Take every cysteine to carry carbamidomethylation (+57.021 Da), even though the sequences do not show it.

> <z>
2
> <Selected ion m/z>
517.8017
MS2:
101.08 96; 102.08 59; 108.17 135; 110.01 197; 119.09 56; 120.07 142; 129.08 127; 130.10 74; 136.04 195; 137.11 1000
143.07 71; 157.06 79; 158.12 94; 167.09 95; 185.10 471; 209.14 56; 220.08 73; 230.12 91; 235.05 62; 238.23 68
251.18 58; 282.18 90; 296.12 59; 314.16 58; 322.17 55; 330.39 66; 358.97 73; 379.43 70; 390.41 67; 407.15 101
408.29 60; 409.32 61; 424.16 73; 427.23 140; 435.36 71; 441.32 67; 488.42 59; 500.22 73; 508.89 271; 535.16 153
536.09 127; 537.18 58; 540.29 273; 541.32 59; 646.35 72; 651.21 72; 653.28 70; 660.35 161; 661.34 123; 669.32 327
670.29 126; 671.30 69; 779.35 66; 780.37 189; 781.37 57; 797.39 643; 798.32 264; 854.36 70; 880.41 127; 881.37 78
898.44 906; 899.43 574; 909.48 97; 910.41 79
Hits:
  K(+8)TQELLER(+10), probability 99%
Mods: a heavy SILAC label on K1 and a heavy SILAC label on R8
Molecular formula: C31[13C]12H77N7[15N]6O15
Share of listed intensity explained: 50%
Bond coverage: 7 of 7
Protein match: Alanine--tRNA ligase, mitochondrial (AARS2, Q5JTZ9)
Residues: 870-877
Protein's organism: Homo sapiens
Neutral mass: 1033.589 Da
Assigned peaks: y1 = 185.10, y2 = 314.16, y3 = 427.23, y4 = 540.29, y5 = 669.32, y6 = 797.39, y7 = 898.44, b2 = 238.23, y1-H2O = 167.09, y2-H2O = 296.12, y6-H2O = 779.35, y6-NH3 = 780.37, y7-H2O = 880.41, b2-H2O = 220.08, prec-H2O++ = 508.89, y4 M+1 = 541.32, y5 M+1 = 670.29, y6-NH3 M+1 = 781.37, y6 M+1 = 798.32, y7 M+1 = 899.43

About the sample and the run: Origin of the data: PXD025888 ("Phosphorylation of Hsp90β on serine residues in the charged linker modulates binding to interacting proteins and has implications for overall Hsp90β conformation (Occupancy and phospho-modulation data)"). Taxonomy: Homo sapiens. Run on Orbitrap Fusion. Low-resolution MS/MS; allow 0.5 m/z on fragment masses.